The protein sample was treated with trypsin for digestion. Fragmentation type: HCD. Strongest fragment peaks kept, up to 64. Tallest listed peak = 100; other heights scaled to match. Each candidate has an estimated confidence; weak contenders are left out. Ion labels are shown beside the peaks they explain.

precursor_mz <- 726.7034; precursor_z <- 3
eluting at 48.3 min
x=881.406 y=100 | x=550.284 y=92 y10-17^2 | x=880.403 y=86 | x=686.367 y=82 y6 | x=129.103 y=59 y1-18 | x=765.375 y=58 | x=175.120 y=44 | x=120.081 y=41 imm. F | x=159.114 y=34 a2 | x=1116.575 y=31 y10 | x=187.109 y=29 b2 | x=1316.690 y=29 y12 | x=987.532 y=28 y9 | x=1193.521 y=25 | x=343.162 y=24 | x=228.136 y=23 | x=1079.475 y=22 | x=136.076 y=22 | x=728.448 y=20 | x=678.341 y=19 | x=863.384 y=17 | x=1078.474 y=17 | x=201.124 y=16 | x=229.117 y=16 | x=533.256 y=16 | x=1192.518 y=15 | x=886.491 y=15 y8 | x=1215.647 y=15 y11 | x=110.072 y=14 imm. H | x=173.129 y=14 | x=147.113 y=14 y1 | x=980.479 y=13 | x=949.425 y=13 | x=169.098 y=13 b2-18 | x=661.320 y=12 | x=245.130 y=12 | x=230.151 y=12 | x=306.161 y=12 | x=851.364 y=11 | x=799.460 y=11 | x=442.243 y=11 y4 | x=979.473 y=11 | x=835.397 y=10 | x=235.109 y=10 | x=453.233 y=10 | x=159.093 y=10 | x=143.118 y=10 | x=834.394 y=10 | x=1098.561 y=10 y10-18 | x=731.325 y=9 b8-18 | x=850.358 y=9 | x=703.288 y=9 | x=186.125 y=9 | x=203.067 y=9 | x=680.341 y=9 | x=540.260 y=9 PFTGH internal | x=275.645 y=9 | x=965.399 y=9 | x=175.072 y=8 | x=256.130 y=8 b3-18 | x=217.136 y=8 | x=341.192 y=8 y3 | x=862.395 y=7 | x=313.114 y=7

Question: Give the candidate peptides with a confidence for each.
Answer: VSSDSTATITVETSLPFTGHK
How sure: 99%